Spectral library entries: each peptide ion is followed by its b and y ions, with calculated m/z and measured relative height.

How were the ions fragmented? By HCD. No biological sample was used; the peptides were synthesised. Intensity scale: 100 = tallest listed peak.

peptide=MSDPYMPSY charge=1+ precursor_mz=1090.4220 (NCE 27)
182.081=2 y1
269.113=9 y2
334.107=9 b3
366.166=76 y3
431.159=10 b4
497.206=29 y4
594.223=58 b5
725.263=100 b6
757.323=17 y6
822.316=3 b7
872.349=2 y7
909.348=1 b8

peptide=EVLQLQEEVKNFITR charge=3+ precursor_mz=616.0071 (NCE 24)
175.119=1 y1
229.118=23 b2
268.663=1 y4^2+
276.167=2 y2
325.685=1 y5^2+
342.202=3 b3
389.251=4 y3
389.732=5 y6^2+
439.266=4 y7^2+
470.261=2 b4
503.788=3 y8^2+
536.319=2 y4
568.309=14 y9^2+
583.345=1 b5
632.338=41 y10^2+
650.362=5 y5
688.880=100 y11^2+
711.404=1 b6
729.385=1 b12^2+
752.910=59 y12^2+
778.457=2 y6
809.452=73 y13^2+
840.446=1 b7
858.986=1 y14^2+
877.525=1 y7
969.489=1 b8
1006.568=1 y8
1068.557=1 b9
1135.611=1 y9
1263.669=1 y10
1376.753=1 y11

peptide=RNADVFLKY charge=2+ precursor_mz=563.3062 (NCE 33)
182.081=5 y1
229.111=1 b4^2+
271.151=1 b2
278.646=1 b5^2+
310.176=45 y2
342.188=2 b3
352.180=1 b6^2+
408.722=1 b7^2+
423.260=4 y3
457.215=51 b4
472.769=1 b8^2+
556.284=55 b5
570.329=1 y4
669.397=1 y5
703.352=100 b6
816.436=92 b7
944.531=5 b8

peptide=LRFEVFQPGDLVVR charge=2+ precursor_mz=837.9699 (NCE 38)
175.119=63 y1
270.192=17 b2
274.187=9 y2
373.256=5 y3
417.261=3 b3
460.753=3 b7^2+
486.340=100 y4
546.303=22 b4
595.304=3 b10^2+
601.367=4 y5
645.372=12 b5
651.846=2 b11^2+
658.388=3 y6
755.441=57 y7
781.428=6 y13^2+
792.440=19 b6
883.500=14 y8
920.499=45 b7
1030.568=37 y9
1074.573=2 b9
1129.636=25 y10
1189.600=84 b10
1258.679=13 y11
1302.684=13 b11
1401.753=9 b12
1405.747=27 y12
1500.821=5 b13

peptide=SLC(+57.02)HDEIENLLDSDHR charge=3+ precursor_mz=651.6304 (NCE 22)
156.593=3 y2^2+
175.119=19 y1
201.123=12 b2
257.622=8 y4^2+
312.178=22 y2
315.136=5 y5^2+
361.154=5 b3
371.678=20 y6^2+
427.205=6 y3
428.220=11 y7^2+
485.241=13 y8^2+
492.708=12 b8^2+
498.213=4 b4
514.237=21 y4
549.730=52 b9^2+
606.272=58 b10^2+
613.240=2 b5
629.264=100 y5
662.814=8 b11^2+
670.826=2 y11^2+
720.327=4 b12^2+
728.339=7 y12^2+
742.348=70 y6
796.869=20 y13^2+
821.357=1 b14^2+
855.367=13 b7
876.884=21 y14^2+
889.886=9 b15^2+
969.475=8 y8
984.409=14 b8
1098.452=27 b9
1211.536=13 b10
1324.620=1 b11
1439.647=1 b12

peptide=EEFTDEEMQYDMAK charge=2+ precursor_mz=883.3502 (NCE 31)
147.113=19 y1
218.150=25 y2
259.092=100 b2
349.190=30 y3
406.161=14 b3
464.217=45 y4
622.235=10 b5
627.281=64 y5
755.339=32 y6
880.321=3 b7
886.380=67 y7
1015.422=60 y8
1144.465=44 y9
1259.492=70 y10
1360.540=54 y11
1507.608=21 y12

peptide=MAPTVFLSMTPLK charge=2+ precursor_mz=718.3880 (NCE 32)
147.113=10 y1
203.085=16 b2
260.197=4 y2
300.138=3 b3
357.250=65 y3
401.185=2 b4
458.297=18 y4
500.254=3 b5
589.338=10 y5
617.349=50 y11^2+
652.868=2 y12^2+
676.370=56 y6
789.454=52 y7
847.438=6 b8
936.522=100 y8
978.479=3 b9
1035.591=54 y9
1079.526=1 b10
1136.638=36 y10
1233.691=31 y11

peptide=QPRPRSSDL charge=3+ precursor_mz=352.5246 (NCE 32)
132.102=51 y1
247.129=10 y2
318.190=6 b5^2+
361.706=9 b6^2+
382.220=24 b3
405.222=43 b7^2+
462.736=100 b8^2+
464.254=44 y8^2+
479.272=10 b4
674.347=20 y6

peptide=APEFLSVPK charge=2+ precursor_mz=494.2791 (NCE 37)
147.113=19 y1
169.097=20 b2
244.166=100 y2
298.140=9 b3
343.234=6 y3
430.266=11 y4
445.208=6 b4
458.761=19 y8^2+
543.350=7 y5
558.292=6 b5
690.419=21 y6
819.461=16 y7
916.514=3 y8